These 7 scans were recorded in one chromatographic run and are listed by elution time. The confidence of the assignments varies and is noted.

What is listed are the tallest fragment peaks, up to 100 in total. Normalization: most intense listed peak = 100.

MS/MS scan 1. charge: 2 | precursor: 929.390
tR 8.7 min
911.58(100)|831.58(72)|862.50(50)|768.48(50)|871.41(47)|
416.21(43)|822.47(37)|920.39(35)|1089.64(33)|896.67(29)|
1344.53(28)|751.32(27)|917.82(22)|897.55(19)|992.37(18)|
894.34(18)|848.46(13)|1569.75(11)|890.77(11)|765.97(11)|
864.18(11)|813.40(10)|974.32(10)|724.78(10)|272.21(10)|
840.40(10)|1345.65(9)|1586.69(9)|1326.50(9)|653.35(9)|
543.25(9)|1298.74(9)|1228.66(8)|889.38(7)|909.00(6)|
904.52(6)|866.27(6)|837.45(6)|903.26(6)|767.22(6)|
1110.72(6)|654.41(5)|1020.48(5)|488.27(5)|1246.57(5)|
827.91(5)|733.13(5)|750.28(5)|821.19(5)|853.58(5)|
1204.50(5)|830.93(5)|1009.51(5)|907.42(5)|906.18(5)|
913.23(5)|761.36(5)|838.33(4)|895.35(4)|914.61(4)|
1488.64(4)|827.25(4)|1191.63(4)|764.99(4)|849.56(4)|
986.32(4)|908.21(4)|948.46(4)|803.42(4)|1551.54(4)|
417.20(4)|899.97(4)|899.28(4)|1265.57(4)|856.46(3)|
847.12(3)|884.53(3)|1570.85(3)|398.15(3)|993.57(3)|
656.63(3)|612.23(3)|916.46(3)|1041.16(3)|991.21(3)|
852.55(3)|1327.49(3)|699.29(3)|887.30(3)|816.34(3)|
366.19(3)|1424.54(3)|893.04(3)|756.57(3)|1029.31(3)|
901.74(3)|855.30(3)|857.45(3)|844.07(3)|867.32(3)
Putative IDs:
* (+304.21)-SGYSS(+79.97)PGSPGT(+79.97)PGSR | 95%
Order taken from the database: S1-Y3, P6-G7, G10-T11, P12-R15
Matched peaks: 416.21: y4+, 751.32: y7+, 992.37: y10+, 1246.57: y12+, 612.23: b3+, 699.29: b4+, 866.27: b5+, 1020.48: b7+, 1204.50: b9+, 398.15: y4-H2O+, 653.35: y7-H3PO4+, 894.34: y10-H3PO4+, 974.32: y10-H2O+, 724.78: y14-H2O++, 768.48: b5-H3PO4+, 848.46: b5-H2O+, 1009.51: b8-H3PO4+, 1344.53: b11-H3PO4+, 1424.54: b11-H2O+, 920.39: parent-H2O++, 417.20: y4+ iso1, 849.56: b5-H2O+ iso1, 867.32: b5+ iso1, 993.57: y10+ iso1, 1345.65: b11-H3PO4+ iso1

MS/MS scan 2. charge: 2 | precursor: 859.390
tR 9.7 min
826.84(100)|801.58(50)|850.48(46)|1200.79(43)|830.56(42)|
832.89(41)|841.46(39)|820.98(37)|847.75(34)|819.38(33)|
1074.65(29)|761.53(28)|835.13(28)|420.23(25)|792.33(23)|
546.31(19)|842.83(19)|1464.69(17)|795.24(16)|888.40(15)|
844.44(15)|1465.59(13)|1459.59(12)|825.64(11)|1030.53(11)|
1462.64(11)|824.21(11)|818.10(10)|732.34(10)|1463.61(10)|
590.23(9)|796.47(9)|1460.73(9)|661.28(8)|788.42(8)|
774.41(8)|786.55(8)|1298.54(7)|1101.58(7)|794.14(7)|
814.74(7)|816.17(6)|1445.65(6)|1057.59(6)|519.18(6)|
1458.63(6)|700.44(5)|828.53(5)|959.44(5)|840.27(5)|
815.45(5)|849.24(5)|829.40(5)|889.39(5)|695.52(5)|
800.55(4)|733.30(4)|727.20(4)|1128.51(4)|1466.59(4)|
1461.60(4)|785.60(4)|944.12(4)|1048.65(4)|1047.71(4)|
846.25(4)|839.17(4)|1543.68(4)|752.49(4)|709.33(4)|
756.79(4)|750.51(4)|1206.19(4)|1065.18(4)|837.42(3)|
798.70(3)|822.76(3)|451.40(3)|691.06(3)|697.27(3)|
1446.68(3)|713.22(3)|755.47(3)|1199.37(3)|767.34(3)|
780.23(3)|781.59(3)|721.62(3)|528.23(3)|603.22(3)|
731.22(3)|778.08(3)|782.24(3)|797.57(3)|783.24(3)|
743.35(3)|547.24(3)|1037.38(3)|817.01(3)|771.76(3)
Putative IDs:
* (+304.21)-DGS(+79.97)GENLAASQER | 99%
Order taken from the database: G2-S3, G4-E5, S10-E12
Matched peaks: 519.18: y4+, 590.23: y5+, 661.28: y6+, 774.41: y7+, 888.40: y8+, 1074.65: y10+, 1298.54: y12+, 420.23: b1+, 830.56: b5+, 1128.51: b8+, 1543.68: b12+, 1200.79: y12-H3PO4+, 546.31: b3-H3PO4+, 603.22: b4-H3PO4+, 732.34: b5-H3PO4+, 959.44: b7-H3PO4+, 1030.53: b8-H3PO4+, 1101.58: b9-H3PO4+, 1445.65: b12-H3PO4+, 850.48: parent-H2O++, 547.24: b3-H3PO4+ iso1, 733.30: b5-H3PO4+ iso1, 889.39: y8+ iso1, 1446.68: b12-H3PO4+ iso1

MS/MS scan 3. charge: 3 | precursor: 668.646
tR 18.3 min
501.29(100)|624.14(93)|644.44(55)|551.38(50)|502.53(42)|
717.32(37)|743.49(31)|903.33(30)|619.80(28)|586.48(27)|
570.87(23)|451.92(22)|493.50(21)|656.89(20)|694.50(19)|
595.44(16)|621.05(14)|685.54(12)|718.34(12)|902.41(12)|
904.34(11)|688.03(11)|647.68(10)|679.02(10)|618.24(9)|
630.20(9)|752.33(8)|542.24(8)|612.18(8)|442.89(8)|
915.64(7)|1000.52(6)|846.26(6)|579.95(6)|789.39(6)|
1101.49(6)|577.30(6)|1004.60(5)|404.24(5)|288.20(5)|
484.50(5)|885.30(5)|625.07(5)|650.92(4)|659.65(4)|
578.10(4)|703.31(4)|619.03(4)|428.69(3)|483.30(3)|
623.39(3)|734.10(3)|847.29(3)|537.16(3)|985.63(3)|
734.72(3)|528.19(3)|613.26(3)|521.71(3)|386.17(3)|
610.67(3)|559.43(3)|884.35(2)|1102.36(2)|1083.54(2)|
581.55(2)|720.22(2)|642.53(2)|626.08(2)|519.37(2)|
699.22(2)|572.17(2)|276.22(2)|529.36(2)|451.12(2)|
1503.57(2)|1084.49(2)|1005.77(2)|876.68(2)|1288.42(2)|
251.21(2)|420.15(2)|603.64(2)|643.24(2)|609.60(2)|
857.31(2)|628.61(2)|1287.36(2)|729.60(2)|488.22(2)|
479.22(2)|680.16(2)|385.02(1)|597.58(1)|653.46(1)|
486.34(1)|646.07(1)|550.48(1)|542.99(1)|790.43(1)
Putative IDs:
* (+304.21)-VDNSS(+79.97)LTGESEPQTR | 65%
* (+304.21)-VDNS(+79.97)SLTGESEPQTR | 30%
Matched peaks (best match): 276.22: y2+, 501.29: y4+, 630.20: y5+, 717.32: y6+, 846.26: y7+, 903.33: y8+, 1004.60: y9+, 559.43: y10++, 743.49: y13++, 519.37: b2+, 720.22: b4+, 1000.52: b6+, 1101.49: b7+, 551.38: b7++, 579.95: b8++, 644.44: b9++, 688.03: b10++, 386.17: y3-H2O+, 483.30: y4-H2O+, 699.22: y6-H2O+, 694.50: y13-H3PO4++, 789.39: b5-H3PO4+, 902.41: b6-H3PO4+, 1083.54: b7-H2O+, 542.24: b7-H2O++, 570.87: b8-H2O++, 595.44: b9-H3PO4++, 679.02: b10-H2O++, 451.92: b6-H3PO4++ or y8++, 752.33: b11++ or b12-H3PO4++, 718.34: y6+ iso1, 790.43: b5-H3PO4+ iso1, 847.29: y7+ iso1, 904.34: y8+ iso1, 1005.77: y9+ iso1, 1102.36: b7+ iso1

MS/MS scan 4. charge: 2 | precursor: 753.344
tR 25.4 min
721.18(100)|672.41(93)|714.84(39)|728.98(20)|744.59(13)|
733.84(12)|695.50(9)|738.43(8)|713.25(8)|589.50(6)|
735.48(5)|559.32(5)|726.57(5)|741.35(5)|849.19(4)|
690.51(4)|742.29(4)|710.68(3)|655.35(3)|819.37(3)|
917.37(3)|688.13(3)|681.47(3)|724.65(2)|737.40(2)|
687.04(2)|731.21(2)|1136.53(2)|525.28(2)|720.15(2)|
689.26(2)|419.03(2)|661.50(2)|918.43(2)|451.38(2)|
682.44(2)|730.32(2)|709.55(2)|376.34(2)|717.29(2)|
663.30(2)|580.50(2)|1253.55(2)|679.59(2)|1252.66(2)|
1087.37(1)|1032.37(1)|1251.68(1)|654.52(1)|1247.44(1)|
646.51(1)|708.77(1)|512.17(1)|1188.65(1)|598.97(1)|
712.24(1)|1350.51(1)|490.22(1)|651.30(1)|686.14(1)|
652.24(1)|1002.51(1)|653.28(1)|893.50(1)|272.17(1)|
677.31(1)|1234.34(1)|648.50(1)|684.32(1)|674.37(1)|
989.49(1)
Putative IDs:
* (+304.21)-ANS(+79.97)MEGLM(+15.99)PR | 90%
Order taken from the database: A1-E5, G6-R10
Matched peaks: 589.50: y5+, 917.37: b5+, 559.32: b3-H3PO4+, 690.51: b4-H3PO4+, 819.37: b5-H3PO4+, 989.49: b7-H3PO4+, 1136.53: b8-H3PO4+, 744.59: parent-H2O++

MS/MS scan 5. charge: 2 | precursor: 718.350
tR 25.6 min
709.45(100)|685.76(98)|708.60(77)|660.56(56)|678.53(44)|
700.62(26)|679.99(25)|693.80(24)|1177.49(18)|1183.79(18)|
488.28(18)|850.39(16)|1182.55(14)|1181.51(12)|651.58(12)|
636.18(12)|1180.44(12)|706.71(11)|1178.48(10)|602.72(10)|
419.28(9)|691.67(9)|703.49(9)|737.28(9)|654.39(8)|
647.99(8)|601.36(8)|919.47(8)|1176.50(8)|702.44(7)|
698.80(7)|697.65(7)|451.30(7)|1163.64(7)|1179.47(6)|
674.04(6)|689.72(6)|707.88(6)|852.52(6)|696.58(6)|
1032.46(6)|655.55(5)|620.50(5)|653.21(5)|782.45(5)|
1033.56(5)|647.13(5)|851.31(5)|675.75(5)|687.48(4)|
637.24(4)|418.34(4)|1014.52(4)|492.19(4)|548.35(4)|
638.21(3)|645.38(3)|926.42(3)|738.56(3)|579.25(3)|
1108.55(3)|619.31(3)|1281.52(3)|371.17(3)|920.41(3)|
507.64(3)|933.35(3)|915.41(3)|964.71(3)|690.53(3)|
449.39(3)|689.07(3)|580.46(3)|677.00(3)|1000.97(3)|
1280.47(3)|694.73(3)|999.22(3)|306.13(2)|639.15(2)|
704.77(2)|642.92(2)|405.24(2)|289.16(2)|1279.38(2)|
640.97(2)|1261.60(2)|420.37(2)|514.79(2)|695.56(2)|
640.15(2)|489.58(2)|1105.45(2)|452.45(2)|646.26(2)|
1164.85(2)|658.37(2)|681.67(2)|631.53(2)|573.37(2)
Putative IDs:
* (+304.21)-NS(+79.97)LTGSSVMR | 99%
Order taken from the database: none
Matched peaks: 306.13: y2+, 405.24: y3+, 492.19: y4+, 579.25: y5+, 636.18: y6+, 737.28: y7+, 850.39: y8+, 419.28: b1+, 1261.60: b9+, 289.16: y2-NH3+, 619.31: y6-NH3+, 919.47: y9-H3PO4+, 488.28: b2-H3PO4+, 601.36: b3-H3PO4+, 702.44: b4-H3PO4+, 782.45: b4-H2O+, 926.42: b6-H2O+, 933.35: b7-H3PO4+, 1032.46: b8-H3PO4+, 1163.64: b9-H3PO4+, 709.45: parent-H2O++, 420.37: b1+ iso1, 637.24: y6+ iso1, 851.31: y8+ iso1, 920.41: y9-H3PO4+ iso1

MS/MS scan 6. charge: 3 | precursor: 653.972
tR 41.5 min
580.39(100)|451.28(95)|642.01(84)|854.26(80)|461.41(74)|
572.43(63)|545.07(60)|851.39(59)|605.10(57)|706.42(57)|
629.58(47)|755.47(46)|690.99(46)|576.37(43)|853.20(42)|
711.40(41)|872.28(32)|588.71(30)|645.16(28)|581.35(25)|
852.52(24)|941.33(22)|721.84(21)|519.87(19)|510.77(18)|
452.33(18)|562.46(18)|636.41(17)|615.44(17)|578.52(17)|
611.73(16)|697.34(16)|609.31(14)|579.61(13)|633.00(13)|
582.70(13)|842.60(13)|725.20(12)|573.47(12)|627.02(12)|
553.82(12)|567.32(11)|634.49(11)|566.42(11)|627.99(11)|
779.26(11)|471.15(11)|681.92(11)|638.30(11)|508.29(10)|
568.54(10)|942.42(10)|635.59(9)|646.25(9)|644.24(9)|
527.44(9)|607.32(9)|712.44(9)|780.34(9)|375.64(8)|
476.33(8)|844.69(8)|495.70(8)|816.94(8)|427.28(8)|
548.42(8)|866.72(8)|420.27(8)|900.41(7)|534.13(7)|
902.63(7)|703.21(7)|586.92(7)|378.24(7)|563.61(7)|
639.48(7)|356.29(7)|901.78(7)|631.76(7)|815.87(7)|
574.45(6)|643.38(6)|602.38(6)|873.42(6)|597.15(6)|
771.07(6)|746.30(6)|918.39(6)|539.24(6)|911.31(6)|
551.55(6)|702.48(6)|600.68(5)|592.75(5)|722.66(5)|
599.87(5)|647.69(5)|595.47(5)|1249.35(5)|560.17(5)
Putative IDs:
* (+304.21)-SS(+79.97)PSES(+79.97)PLMEK(+304.21) | 75%
* (+304.21)-S(+79.97)SPSES(+79.97)PLMEK(+304.21) | 20%
Matched peaks (best match): 451.28: y1+, 580.39: y2+, 711.40: y3+, 356.29: y3++, 461.41: y5++, 545.07: y6++, 609.31: y7++, 872.28: b5+, 1249.35: b8+, 690.99: b9++, 755.47: b10++, 638.30: b3-H2O+, 941.33: b6-H3PO4+, 471.15: b6-H3PO4++, 519.87: b7-H3PO4++, 576.37: b8-H3PO4++, 642.01: b9-H3PO4++, 681.92: b9-H2O++, 706.42: b10-H3PO4++, 746.30: b10-H2O++, 452.33: y1+ iso1, 581.35: y2+ iso1, 712.44: y3+ iso1, 873.42: b5+ iso1, 942.42: b6-H3PO4+ iso1

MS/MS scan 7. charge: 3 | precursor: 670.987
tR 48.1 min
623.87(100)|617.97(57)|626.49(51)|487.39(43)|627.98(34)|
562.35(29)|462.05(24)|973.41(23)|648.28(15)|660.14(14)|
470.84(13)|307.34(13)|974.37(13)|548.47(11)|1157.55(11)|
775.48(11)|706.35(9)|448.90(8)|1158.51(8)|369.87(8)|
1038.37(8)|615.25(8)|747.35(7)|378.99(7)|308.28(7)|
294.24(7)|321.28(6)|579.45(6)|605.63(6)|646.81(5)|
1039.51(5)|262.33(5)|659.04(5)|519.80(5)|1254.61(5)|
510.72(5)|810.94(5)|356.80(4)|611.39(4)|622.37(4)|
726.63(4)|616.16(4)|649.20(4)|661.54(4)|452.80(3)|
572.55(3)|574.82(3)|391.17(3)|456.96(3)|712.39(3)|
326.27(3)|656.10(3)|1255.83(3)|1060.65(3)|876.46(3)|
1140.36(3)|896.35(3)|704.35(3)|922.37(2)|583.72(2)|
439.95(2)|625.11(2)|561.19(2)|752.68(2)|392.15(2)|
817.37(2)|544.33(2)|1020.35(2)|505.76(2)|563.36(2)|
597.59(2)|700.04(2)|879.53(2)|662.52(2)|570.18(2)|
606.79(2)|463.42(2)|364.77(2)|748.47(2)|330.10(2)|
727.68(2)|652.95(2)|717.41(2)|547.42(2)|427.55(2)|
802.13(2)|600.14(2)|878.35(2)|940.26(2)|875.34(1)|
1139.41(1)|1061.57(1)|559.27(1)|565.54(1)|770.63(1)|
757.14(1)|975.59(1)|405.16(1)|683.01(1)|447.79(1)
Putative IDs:
* (+304.21)-STS(+79.97)PPPSPEVWAESR | 60%
* (+304.21)-ST(+79.97)SPPPSPEVWAESR | 20%
* (+304.21)-S(+79.97)TSPPPSPEVWAESR | 15%
Matched peaks (best match): 391.17: y3+, 462.05: y4+, 648.28: y5+, 747.35: y6+, 876.46: y7+, 973.41: y8+, 487.39: y8++, 1157.55: y10+, 579.45: y10++, 1254.61: y11+, 627.98: y11++, 660.14: b3+, 1038.37: b7+, 775.48: b11++, 562.35: b3-H3PO4+, 470.84: b7-H3PO4++, 583.72: b9-H3PO4++, 623.87: b9-H2O++, 563.36: b3-H3PO4+ iso1, 649.20: y5+ iso1, 748.47: y6+ iso1, 974.37: y8+ iso1, 1039.51: b7+ iso1, 1158.51: y10+ iso1

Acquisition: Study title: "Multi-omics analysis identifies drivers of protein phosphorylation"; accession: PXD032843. Sample source (organism): Mus musculus. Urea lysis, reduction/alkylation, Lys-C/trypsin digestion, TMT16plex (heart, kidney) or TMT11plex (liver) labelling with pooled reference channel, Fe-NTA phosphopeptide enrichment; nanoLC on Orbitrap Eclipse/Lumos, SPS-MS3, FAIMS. The sample: strain: Collaborative Cross strains (mixed in multiplex); material: kidney; treatment: fasted 6 hours; extract: Fe-NTA phosphopeptide enrichment; multiplexed samples: male and female mice of 58 Collaborative Cross strains plus pooled reference. For digestion, trypsin was used. Which fragmentation method? CID. Fragment tolerance: 0.5 m/z.